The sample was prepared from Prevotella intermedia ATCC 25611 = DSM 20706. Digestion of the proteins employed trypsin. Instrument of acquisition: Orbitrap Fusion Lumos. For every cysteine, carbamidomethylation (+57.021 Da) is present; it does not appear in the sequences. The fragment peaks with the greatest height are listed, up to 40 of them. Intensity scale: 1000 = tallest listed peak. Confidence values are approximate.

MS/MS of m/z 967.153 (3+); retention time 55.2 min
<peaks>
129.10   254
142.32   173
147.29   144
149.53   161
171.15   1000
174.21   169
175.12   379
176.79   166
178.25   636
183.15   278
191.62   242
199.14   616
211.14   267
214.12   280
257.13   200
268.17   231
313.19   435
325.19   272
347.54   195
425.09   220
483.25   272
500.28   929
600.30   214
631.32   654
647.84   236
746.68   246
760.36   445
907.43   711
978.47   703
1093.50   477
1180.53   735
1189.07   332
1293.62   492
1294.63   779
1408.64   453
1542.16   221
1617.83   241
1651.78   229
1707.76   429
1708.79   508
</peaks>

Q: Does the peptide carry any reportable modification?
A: No modification to report.

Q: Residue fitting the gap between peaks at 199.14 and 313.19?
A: Gap 114.05: asparagine (N), residue mass 114.04.

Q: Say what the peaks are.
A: 175.12 -> y1+ +R | 500.28 -> y4+ +PLD | 631.32 -> y5+ +M | 760.36 -> y6+ +E | 907.43 -> y7+ +F | 978.47 -> y8+ +A | 1093.50 -> y9+ +D | 1180.53 -> y10+ +S | 1293.62 -> y11+ +L | 1408.64 -> y12+ +D | 1189.07 -> y22++ | 199.14 -> b2+ +VV | 313.19 -> b3+ +N | 483.25 -> y4-NH3+ | 171.15 -> a2+ | 183.15 -> int. PL-CO | 211.14 -> int. PL | 214.12 -> int. VN | 257.13 -> int. GQA | 268.17 -> int. PLG | 325.19 -> int. NPL

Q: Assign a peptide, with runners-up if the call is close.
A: VVNPLGQAIDGKGEIDLSDAFEMPLDR
Posterior probability: 0.99

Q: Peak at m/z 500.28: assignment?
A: That peak, m/z 500.28, is y4+: the last 4 residues (PLDR), charge 1+.

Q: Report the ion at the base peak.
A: Peak m/z 171.15 -> a2+: the first 2 residues (VV), charge 1+, minus CO.

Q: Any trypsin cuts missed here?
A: It contains 1, located after K12.

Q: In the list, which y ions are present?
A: y1, y4, y5, y6, y7, y8, y9, y10, y11, y12 and y22.